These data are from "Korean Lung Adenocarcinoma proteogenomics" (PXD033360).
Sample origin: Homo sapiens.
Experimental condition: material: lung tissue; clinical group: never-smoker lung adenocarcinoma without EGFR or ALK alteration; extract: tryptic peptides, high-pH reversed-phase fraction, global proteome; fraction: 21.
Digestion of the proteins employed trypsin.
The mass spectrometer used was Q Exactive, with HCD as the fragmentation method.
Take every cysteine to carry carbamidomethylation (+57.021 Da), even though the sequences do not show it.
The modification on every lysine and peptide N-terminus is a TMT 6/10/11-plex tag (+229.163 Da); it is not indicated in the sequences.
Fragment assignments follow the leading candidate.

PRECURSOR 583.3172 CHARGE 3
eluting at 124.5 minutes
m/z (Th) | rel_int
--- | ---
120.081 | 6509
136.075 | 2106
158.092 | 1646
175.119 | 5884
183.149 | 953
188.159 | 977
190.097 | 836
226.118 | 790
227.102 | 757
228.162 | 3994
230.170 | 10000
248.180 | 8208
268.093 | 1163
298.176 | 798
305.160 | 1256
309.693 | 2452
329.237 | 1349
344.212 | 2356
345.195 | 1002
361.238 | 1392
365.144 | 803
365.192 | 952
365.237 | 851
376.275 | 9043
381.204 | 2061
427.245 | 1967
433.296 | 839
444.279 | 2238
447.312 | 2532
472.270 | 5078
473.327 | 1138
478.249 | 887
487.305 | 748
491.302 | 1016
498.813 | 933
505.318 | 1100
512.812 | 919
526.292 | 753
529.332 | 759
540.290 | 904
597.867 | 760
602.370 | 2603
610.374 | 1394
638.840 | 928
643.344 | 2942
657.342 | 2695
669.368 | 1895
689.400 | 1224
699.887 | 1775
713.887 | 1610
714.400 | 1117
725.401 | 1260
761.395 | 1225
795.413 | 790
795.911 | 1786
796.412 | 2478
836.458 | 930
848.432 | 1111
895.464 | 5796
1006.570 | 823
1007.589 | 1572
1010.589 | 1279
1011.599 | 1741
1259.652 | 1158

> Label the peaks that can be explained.
mz,ion
120.081,F immonium
158.092,y1-NH3
175.119,y1
230.170,tag ion
305.160,y2-NH3
344.212,b1
427.245,b5^2+
444.279,a2
472.270,b2
526.292,y8^2+
540.290,b7^2+
638.840,y10^2+
657.342,b9^2+
669.368,y5
713.887,b10^2+
836.458,b5-NH3
895.464,y7
1259.652,y10-NH3

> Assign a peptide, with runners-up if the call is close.
  NQPQRPESFLFR | 0.99

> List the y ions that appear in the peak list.
y1, y5, y7, y8 and y10.

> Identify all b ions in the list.
b1, b2, b5, b7, b9 and b10.